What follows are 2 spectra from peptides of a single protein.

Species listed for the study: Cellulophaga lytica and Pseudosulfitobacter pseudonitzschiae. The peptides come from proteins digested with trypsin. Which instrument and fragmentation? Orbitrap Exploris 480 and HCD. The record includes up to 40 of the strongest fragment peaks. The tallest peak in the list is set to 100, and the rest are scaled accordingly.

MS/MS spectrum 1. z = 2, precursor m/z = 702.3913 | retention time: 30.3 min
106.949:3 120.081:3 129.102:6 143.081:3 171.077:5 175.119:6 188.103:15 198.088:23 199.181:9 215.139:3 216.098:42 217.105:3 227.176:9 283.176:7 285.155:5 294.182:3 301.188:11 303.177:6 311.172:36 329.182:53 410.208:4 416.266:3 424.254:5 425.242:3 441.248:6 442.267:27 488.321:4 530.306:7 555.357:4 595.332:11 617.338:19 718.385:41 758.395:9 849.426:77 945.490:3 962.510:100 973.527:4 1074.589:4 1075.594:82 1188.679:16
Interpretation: NTIIIMTSNIGAR
Est. probability: 99%
Peaks accounted for: 175.119: y1; 303.177: y3; 416.266: y4; 530.306: y5; 617.338: y6; 718.385: y7; 849.426: y8; 962.510: y9; 1075.594: y10; 1188.679: y11; 216.098: b2; 329.182: b3; 442.267: b4; 945.490: y9-NH3; 198.088: b2-H2O; 311.172: b3-H2O; 424.254: b4-H2O; 425.242: b4-NH3; 188.103: a2; 301.188: a3; 199.181: int II-CO; 215.139: int TI; 227.176: int II; 285.155: int NIG

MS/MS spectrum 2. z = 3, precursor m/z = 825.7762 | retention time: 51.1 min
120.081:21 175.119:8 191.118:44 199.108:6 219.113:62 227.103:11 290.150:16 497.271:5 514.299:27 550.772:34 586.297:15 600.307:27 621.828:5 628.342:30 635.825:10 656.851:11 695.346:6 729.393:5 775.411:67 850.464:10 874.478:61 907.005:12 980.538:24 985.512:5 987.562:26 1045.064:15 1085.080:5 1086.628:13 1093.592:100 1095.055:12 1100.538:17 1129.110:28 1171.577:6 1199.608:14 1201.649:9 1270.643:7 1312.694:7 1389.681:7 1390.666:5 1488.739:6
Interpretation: AFAPEFLNRIDDVIVFNPLER
Est. probability: 99%
Peaks accounted for: 175.119: y1; 514.299: y4; 628.342: y5; 775.411: y6; 874.478: y7; 987.562: y8; 1086.628: y9; 1201.649: y10; 850.464: y14 2+; 907.005: y15 2+; 980.538: y16 2+; 1045.064: y17 2+; 1093.592: y18 2+; 729.393: y18 3+; 1129.110: y19 2+; 219.113: b2; 290.150: b3; 1389.681: b12; 695.346: b12 2+; 1488.739: b13; 497.271: y4-NH3; 1085.080: y18-NH3 2+; 191.118: a2; 199.108: int PE-CO; 227.103: int PE; 120.081: immonium F

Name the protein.
ATPase AAA-2 domain protein (Celly_2413, F0RHG4, Cellulophaga lytica).

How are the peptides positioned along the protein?
NTIIIMTSNIGAR (683-695), AFAPEFLNRIDDVIVFNPLER (730-750).

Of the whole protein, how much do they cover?
The peptides include 34 of the 850 residues of the protein (4%).